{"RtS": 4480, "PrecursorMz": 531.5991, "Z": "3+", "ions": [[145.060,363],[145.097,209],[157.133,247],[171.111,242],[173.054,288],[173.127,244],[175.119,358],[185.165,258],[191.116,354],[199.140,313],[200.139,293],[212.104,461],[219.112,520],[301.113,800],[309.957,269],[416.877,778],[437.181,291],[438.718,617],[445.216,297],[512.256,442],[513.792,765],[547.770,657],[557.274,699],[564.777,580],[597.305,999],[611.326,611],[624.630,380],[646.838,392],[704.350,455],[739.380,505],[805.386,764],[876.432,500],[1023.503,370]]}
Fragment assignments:
175.119,y(1)
557.274,y(4)
704.350,y(5)
805.386,y(6)
876.432,y(7)
438.718,y(7)^2
1023.503,y(8)
512.256,y(8)^2
547.770,y(9)^2
597.305,y(10)^2
646.838,y(11)^2
173.054,b(2)
301.113,b(3)
145.060,a(2)
171.111,internal-VA
191.116,internal-AF-CO
219.112,internal-AF
Proposed sequence: GDQVVAFATFTSH[Carbamidomethyl]R [fair, 70%]

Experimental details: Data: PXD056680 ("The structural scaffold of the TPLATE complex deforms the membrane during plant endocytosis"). Source species: Arabidopsis thaliana. Enzyme used for proteolysis: trypsin.